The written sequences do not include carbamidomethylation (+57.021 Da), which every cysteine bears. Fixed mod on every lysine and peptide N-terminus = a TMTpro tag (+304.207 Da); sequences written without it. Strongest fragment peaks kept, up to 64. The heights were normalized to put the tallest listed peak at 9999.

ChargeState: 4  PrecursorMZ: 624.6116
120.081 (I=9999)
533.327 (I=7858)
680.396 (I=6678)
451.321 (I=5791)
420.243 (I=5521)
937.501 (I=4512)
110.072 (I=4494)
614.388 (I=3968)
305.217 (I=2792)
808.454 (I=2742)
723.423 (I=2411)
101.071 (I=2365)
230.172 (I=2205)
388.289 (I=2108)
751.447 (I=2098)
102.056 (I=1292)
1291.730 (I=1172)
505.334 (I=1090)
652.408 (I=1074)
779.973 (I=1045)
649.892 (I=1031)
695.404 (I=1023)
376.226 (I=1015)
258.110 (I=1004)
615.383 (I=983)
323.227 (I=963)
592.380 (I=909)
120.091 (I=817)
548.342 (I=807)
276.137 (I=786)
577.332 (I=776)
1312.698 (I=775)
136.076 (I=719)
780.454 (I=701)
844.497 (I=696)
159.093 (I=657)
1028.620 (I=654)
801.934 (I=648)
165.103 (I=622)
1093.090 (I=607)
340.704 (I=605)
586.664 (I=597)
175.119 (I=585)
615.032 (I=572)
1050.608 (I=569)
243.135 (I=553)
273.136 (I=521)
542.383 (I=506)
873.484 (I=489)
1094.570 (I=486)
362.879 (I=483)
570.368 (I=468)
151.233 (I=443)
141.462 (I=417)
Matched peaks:
451.321  y1
614.388  y2
751.447  y3
376.226  y3++
592.380  y4++
649.892  y5++
723.423  y6++
779.973  y7++
844.497  y8++
420.243  b1
533.327  b2
680.396  b3
808.454  b4
937.501  b5
1312.698  b8
505.334  a2
652.408  a3
243.135  int EI
258.110  int QE
276.137  int FQ
548.342  int DK
570.368  int KH
695.404  int FDK
101.071  Q immonium
102.056  E immonium
110.072  H immonium
120.081  F immonium
136.076  Y immonium
305.217  intact tag
Rank 1: DIFQEIFDKHYK
Chance of being right: 0.99
Lower-ranked matches: none
Mods: only the fixed ones | Elemental formula: C99[13C]21H182N20[15N]6O30 | Calculated mass: 2494.4042 Da | Matched intensity: 80% | Bond coverage: 11 of 11 | Source protein: Isocitrate dehydrogenase [NADP], mitochondrial (Idh2, P54071) | Location: 264-275 | Protein's organism: Mus musculus | Precursor neutral mass: 2494.417 Da | Residues whose order the peaks leave open: none

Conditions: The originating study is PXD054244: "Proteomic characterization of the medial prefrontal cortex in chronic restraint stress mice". The sample is from Mus musculus. Conditions of this sample: material: medial prefrontal cortex. The peptides come from proteins digested with trypsin. MS instrument: Orbitrap Fusion Lumos.